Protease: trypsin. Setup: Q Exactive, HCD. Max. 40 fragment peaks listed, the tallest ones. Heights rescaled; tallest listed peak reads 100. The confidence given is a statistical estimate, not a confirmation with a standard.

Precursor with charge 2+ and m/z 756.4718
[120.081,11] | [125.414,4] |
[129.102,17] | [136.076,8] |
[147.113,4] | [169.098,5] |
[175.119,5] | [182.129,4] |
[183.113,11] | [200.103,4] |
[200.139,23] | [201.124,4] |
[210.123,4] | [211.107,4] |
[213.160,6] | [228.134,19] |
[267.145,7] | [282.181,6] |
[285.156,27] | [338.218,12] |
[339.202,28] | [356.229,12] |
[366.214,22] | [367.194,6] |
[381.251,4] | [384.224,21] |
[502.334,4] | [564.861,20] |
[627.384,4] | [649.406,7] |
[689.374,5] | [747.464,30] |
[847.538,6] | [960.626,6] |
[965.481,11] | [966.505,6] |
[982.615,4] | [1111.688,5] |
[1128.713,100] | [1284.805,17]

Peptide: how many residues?
The peptide is 14 residues long.

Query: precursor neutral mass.
1510.929 Da; that is (m/z − 1.00728) times 2.

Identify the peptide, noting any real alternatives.
1. QVGVPALVVFLNKK | 99%

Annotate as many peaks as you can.
120.081: Imm-F, 129.102: y1-H2O, 147.113: y1, 169.098: int. PA, 200.139: a2, 210.123: b2-H2O, 211.107: b2-NH3, 213.160: int. LV, 228.134: b2, 267.145: b3-H2O, 282.181: int. PAL, 285.156: b3, 356.229: a4, 366.214: b4-H2O, 367.194: b4-NH3, 381.251: int. VPAL, 384.224: b4, 502.334: y4, 564.861: y10^2, 627.384: int. PALVVF, 649.406: y5, 747.464: precursor-H2O^2, 847.538: y7, 960.626: y8, 1111.688: y10-NH3, 1128.713: y10, 1284.805: y12

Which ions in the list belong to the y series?
y1, y4, y5, y7, y8, y10 and y12.

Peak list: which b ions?
b2, b3 and b4.